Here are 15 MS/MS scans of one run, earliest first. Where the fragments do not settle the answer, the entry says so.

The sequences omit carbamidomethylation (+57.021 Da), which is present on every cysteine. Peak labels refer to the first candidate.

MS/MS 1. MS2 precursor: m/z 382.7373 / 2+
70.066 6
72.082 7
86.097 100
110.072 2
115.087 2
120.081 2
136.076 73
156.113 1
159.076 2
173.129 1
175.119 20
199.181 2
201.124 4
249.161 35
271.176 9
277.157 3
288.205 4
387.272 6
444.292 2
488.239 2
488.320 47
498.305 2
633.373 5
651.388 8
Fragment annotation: nothing assigned
Candidate: none found

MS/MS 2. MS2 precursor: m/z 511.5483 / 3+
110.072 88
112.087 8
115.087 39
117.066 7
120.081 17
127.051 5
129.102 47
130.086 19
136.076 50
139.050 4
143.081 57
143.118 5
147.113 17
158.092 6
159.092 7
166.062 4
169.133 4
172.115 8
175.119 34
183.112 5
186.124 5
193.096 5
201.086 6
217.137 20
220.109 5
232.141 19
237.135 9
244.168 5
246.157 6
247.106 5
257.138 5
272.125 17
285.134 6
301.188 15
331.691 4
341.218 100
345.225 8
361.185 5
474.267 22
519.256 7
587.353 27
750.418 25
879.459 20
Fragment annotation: nothing assigned
Candidate: unknown

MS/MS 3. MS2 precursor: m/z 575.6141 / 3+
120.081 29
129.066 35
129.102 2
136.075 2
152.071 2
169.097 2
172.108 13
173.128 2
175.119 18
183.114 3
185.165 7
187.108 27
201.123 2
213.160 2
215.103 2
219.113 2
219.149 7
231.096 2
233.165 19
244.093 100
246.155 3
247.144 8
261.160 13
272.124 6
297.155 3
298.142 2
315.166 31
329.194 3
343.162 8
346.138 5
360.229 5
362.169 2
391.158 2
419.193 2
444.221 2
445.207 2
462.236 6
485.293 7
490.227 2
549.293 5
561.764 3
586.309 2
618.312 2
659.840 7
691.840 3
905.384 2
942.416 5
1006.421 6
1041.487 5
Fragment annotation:
175.119  y1 +R
246.155  y2 +A
549.293  y4 +RM[Oxidation]
561.764  y9++
618.312  y10++ +I
691.840  y11++ +F
129.066  b2 +AG
244.093  b3 +D
343.162  b4 +V
490.227  b5 +F
329.194  y3-CH4SO
485.293  y4-CH4SO
905.384  y7-NH3
1006.421  y8-NH3
586.309  y10-CH4SO++
659.840  y11-CH4SO++
315.166  a4
462.236  a5
173.128  int. VT-CO
183.114  int. VT-H2O
185.165  int. IV-CO
187.108  int. DV-CO
201.123  int. VT
213.160  int. IV
215.103  int. DV
219.149  int. VF-CO
231.096  int. TE
233.165  int. FI-CO
247.144  int. VF
261.160  int. FI
272.124  int. GDV
360.229  int. VFI
362.169  int. DVF
419.193  int. GDVF
120.081  F immonium
Candidate: AGDVFIVTEEDRM[Oxidation]AR (99%)
Chemical formula: C72H117N21O26S
Intensity explained: 89%
Cleavages seen: 8 of 14
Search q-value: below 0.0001
Residues whose order the peaks leave open: A1-G2, V7-D11, R12-M13

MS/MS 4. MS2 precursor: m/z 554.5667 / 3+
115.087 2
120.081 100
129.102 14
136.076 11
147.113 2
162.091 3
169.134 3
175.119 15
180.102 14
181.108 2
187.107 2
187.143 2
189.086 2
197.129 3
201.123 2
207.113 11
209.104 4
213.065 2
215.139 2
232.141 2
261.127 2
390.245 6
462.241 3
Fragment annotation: nothing assigned
Candidate: no confident match

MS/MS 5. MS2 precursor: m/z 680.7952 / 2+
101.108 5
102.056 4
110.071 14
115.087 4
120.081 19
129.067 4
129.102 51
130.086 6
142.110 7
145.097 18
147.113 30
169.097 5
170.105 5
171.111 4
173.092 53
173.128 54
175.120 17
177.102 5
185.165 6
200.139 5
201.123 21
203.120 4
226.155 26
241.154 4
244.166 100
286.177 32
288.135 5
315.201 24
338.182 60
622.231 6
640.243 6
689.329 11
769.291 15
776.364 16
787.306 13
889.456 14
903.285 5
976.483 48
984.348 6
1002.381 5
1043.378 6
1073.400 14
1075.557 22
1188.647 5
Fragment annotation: nothing assigned
Candidate: unknown

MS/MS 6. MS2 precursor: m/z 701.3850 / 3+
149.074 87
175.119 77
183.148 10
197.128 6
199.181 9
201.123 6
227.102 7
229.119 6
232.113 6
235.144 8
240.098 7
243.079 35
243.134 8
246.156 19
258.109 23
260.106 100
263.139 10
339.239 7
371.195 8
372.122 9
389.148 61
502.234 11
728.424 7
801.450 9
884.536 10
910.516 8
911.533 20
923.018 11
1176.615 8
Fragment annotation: nothing assigned
Candidate: no confident match

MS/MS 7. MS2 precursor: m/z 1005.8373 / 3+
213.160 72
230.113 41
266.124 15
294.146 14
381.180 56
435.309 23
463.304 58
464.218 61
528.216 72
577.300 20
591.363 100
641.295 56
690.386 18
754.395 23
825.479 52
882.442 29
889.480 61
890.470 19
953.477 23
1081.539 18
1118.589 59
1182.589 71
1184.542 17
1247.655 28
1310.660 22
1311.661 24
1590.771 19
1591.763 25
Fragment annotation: nothing assigned
Candidate: not identified
Seems to contain ions of: VLLHQPHGGFGGTSSDIQTQAQLIM[Oxidation]SM[Oxidation]K (3+), giving b2 213.160, y2 294.146, y3 381.180, b4 463.304, y4 528.216, b5 591.363, y5 641.295, b7 825.479, y7 882.442, y8 953.477, y9 1081.539, y10 1182.589, b16 1590.771

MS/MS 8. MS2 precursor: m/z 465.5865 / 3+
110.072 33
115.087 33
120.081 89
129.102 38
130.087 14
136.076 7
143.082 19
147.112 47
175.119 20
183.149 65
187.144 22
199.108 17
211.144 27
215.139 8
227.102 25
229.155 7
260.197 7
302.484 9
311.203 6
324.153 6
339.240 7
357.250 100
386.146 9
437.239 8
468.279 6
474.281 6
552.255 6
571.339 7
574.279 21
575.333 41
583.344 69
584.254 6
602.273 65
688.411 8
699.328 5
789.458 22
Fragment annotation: nothing assigned
Candidate: none found

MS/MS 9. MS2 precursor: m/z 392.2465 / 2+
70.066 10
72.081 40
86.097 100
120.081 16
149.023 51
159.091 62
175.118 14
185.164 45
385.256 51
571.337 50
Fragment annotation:
175.118  y1 +R
571.337  y5
185.164  a2
70.066  P immonium
72.081  V immonium
86.097  L/I immonium
Candidate: LVPGNKR (45%); else other (55%)

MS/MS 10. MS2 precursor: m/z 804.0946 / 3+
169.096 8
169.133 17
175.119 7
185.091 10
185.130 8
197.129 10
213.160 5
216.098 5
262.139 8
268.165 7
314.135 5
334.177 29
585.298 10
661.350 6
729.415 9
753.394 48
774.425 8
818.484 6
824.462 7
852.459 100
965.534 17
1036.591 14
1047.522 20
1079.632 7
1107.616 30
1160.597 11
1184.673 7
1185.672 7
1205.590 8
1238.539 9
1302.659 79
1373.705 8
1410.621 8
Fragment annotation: nothing assigned
Candidate: not identified

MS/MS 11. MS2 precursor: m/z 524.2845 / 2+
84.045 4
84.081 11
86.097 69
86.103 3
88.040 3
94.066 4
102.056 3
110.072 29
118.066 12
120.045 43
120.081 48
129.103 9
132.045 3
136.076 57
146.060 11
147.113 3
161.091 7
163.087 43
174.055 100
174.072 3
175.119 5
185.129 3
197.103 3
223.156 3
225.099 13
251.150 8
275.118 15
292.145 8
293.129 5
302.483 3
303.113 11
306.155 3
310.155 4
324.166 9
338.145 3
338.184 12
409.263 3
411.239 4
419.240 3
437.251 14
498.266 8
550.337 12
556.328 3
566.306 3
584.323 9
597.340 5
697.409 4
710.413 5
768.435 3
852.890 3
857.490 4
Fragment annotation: nothing assigned
Candidate: unidentified

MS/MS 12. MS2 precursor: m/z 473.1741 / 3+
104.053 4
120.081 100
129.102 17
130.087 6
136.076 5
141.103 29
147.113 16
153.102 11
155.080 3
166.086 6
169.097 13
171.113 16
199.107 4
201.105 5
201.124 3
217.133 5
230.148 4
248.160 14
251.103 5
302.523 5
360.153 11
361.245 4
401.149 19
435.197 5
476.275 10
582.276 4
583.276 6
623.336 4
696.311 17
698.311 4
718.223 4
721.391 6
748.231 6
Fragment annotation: nothing assigned
Candidate: unassigned
Seems to contain ions of: DYRFNPFDLTK (3+), giving y1 147.113, y2 248.160, y3 361.245, b3 435.197, y4 476.275, y5 623.336, b5 696.311

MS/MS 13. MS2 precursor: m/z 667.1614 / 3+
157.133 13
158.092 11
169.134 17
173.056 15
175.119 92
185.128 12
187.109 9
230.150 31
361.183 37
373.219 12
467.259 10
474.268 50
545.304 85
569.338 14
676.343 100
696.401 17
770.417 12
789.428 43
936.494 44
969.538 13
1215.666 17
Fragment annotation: nothing assigned
Candidate: no reliable match

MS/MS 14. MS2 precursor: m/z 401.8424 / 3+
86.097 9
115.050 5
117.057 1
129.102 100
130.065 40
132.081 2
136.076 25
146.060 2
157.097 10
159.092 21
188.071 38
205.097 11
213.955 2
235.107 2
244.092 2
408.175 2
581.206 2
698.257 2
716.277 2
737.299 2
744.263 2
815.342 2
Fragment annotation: nothing assigned
Candidate: unidentified

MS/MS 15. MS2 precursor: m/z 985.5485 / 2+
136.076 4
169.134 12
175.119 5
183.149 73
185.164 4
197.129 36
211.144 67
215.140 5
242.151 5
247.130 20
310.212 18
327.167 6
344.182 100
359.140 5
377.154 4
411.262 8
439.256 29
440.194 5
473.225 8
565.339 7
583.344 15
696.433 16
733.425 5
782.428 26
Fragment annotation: nothing assigned
Candidate: no confident match

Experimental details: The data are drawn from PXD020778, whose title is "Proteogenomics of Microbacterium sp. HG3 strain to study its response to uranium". The sample was taken from Microbacterium sp. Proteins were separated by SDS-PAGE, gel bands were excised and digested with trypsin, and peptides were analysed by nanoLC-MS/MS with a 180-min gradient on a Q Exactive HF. The sample: strain: HG3. For digestion, trypsin was used. Instrument | Q Exactive HF.